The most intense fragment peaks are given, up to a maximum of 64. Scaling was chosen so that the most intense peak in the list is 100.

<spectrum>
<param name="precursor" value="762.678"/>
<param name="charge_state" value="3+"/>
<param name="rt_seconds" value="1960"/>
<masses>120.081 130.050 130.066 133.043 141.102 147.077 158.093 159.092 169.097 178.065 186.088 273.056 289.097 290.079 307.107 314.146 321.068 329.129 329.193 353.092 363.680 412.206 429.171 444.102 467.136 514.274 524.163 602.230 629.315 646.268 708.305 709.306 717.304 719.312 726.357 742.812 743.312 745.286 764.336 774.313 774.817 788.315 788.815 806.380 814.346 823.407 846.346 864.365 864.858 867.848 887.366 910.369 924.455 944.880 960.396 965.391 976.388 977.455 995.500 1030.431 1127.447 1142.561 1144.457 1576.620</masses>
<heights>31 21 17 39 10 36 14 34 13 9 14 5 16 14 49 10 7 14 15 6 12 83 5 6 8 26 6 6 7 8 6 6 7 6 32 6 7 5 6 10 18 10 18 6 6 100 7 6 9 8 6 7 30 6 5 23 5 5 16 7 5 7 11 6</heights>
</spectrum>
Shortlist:
1) NAQDGSGTNNANFATPPDGQPGR [99%]
Chemical formula: C92H140N32O37
Calculated mass: 2285.0057 Da
Explained intensity: 44%
Bonds covered: 11 of 22
Protein match: Extracellular metalloproteinase NpI (NpI, Q2U1G7)
Protein positions: 383-405
Species: Aspergillus oryzae
Peptide ends: one end was not made by the enzyme
Fragment assignments:
* 329.193 = y3 +PGR
* 514.274 = y5 +GQ
* 726.357 = y7 +PD
* 363.680 = y7^2+
* 823.407 = y8 +P
* 412.206 = y8^2+
* 924.455 = y9 +T
* 995.500 = y10 +A
* 1142.561 = y11 +F
* 186.088 = b2 +NA
* 314.146 = b3 +Q
* 429.171 = b4 +D
* 1030.431 = b11
* 1144.457 = b12 +N
* 806.380 = y8-17
* 1127.447 = b12-17
* 158.093 = a2
* 120.081 = imm. F

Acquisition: The study covers Lathyrus oleraceus and Aspergillus oryzae RIB40. Recorded for this sample: material: aqueous extract of colonized pea; time: 7 days; medium: whole yellow pea (solid-state fermentation). Proteins were subjected to digestion with trypsin. The data come from Orbitrap Exploris 480.